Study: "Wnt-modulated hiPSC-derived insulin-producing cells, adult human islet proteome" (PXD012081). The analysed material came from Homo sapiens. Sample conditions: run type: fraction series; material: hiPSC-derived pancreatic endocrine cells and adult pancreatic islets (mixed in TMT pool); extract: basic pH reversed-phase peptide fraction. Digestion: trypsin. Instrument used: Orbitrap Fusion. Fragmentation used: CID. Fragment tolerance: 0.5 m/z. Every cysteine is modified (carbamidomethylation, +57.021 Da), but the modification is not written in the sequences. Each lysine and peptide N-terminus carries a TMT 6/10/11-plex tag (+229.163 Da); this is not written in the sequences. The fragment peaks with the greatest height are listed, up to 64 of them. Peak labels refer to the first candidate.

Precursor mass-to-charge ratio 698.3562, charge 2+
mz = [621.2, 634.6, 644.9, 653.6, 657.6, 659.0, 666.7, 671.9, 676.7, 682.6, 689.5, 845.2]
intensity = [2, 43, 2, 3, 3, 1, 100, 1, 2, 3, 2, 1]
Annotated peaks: no ion series assigned
Candidate peptides:
- EM(+15.99)FGYM(+15.99)K (tentative)
Neutral mass: 1394.698 Da